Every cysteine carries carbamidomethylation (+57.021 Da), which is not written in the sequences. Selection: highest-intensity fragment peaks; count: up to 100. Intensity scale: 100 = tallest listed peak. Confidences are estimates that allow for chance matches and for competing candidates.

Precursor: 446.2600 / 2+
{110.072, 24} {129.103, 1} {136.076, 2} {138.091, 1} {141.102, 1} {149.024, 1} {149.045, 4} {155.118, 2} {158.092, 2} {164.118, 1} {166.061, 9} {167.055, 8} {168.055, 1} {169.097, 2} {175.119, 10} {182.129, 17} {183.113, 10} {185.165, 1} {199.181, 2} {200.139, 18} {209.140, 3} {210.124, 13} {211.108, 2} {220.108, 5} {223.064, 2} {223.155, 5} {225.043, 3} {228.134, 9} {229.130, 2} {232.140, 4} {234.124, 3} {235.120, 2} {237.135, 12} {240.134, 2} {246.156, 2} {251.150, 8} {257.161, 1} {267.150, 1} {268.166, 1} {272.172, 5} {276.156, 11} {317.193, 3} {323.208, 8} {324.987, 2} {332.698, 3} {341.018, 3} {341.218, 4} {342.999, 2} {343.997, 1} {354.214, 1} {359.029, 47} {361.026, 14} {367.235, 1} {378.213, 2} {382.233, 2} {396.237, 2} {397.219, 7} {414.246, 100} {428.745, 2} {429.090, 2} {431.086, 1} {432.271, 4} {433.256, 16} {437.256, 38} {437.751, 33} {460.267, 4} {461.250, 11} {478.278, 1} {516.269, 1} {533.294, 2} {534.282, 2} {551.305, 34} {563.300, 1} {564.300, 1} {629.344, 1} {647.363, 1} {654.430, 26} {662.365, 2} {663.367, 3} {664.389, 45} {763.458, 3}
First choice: QVLHPAAR
Certainty: 99%
Other candidates: nothing close
Formula: C39H66N14O10
Calculated mass: 890.5086 Da
Mass error: -3.6 ppm
Cleavages seen: 7 of 7
Source protein: T-complex protein 1 subunit delta (CCT4, P50991)
Organism: Homo sapiens
Peak labels: 175.119 (y1), 246.156 (y2), 317.193 (y3), 414.246 (y4), 551.305 (y5), 276.156 (y5(2+)), 664.389 (y6), 332.698 (y6(2+)), 763.458 (y7), 382.233 (y7(2+)), 228.134 (b2), 341.218 (b3), 478.278 (b4), 158.092 (y1-17), 229.130 (y2-17), 396.237 (y4-18), 397.219 (y4-17), 534.282 (y5-17), 647.363 (y6-17), 210.124 (b2-18), 211.108 (b2-17), 323.208 (b3-18), 460.267 (b4-18), 461.250 (b4-17), 629.344 (b6-17), 200.139 (a2), 437.256 (p-18(2+)), 437.751 (p-17(2+)), 141.102 (internal-PA-28), 169.097 (internal-PA), 223.155 (internal-LH-28), 235.120 (internal-HP), 240.134 (internal-PAA), 251.150 (internal-LH), 110.072 (imm. H)

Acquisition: Organism of origin: Homo sapiens. Fragmentation type: HCD.